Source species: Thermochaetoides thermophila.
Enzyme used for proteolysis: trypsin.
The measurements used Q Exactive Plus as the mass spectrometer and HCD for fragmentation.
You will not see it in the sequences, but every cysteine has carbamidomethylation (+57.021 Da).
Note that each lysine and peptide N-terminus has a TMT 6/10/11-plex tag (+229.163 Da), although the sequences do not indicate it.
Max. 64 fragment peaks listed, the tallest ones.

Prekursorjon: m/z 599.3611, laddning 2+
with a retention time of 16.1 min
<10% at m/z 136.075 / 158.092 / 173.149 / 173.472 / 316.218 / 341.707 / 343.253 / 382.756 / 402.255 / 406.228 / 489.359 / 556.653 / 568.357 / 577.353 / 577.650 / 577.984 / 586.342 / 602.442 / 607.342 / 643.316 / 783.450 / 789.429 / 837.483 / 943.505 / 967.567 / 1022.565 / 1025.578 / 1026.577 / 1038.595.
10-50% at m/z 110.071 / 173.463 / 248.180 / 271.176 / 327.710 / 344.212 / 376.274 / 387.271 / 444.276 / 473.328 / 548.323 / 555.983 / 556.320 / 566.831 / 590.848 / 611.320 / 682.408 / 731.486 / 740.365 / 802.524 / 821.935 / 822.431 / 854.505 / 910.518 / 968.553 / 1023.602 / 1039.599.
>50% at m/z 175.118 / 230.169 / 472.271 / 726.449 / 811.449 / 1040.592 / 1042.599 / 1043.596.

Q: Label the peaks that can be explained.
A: {"y1 +R": 175.118, "y3 +VI": 387.271, "y6 +PIE": 726.449, "y7 +Q": 854.505, "b1 +N": 344.212, "b2 +Q": 472.271, "b4 +PI": 682.408, "b5 +E": 811.449, "b6 +V": 910.518, "b7 +I": 1023.602, "y1-NH3": 158.092, "y2-NH3": 271.176, "y7-NH3": 837.483, "a1": 316.218, "a2": 444.276, "a5": 783.450, "precursor-NH3++": 590.848, "whole tag": 230.169}

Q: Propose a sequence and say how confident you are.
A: NQPIEVIR
Conf.: very high, 99%

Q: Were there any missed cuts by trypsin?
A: None.

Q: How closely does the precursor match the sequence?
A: From the calculated m/z, 599.3613, an error of -0.3 ppm follows.